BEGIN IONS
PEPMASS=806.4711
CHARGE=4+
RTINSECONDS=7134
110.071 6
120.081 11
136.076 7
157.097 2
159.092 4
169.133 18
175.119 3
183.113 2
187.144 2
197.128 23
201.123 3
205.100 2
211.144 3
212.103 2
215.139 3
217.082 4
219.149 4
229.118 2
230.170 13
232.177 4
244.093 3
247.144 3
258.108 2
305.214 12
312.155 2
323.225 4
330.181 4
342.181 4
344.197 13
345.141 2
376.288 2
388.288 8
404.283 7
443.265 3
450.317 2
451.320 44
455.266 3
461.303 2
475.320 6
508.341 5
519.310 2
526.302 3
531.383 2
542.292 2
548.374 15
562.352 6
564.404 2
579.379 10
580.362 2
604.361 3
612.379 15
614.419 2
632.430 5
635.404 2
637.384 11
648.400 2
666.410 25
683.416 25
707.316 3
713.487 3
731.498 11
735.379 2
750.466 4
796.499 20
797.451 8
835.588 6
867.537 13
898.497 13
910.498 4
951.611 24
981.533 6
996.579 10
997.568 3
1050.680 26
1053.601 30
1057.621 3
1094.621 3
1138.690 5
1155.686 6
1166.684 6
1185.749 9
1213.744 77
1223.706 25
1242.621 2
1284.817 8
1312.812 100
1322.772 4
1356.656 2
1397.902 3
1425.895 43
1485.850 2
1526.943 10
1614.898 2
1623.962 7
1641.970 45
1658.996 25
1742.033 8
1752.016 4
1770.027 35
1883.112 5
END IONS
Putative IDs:
#1 (+304.21)-VK(+304.21)DVYVITDQIPVFVTMSQK(+304.21) (prob. 99%)
Mods: a TMTpro tag on the N-terminus, a TMTpro tag on K2 and a TMTpro tag on K20
Chemical formula: C130[13C]21H247N27[15N]6O40S
Precursor mass error: -0.1 ppm
From protein: Transmembrane glycoprotein NMB (Gpnmb, Q99P91)
Location: 226-245
Taxon: Mus musculus
Order taken from the database: K2-D3, P12-F14
Fragment matches:
1312.812	b6
1213.744	b5
1641.970	b9
451.320	y1
1425.895	b7
1770.027	b10
1050.680	b4
666.410	y3
951.611	b3
197.128	internal PV
169.133	internal PV-CO
898.497	y5
344.197	internal PVF
305.214	tag ion
120.081	F immonium
1526.943	b8
579.379	y2
1185.749	a5
797.451	y4
1742.033	a10
1284.817	a6
136.076	Y immonium
1623.962	b9-H2O
404.283	b1
562.352	y2-NH3
1883.112	b11
1752.016	b10-H2O
219.149	internal VF-CO
217.082	internal TD
997.568	y6
215.139	internal IT
1397.902	a7
201.123	internal VT
244.093	internal DQ
247.144	internal VF
211.144	internal IP
443.265	internal PVFV
376.288	a1
345.141	internal TDQ
183.113	internal VT-H2O
648.400	y3-H2O
187.144	internal IT-CO

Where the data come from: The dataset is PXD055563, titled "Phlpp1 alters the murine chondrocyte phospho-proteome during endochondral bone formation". Origin (species): Mus musculus. Protein cleavage by trypsin. Instrument: Orbitrap Fusion Lumos.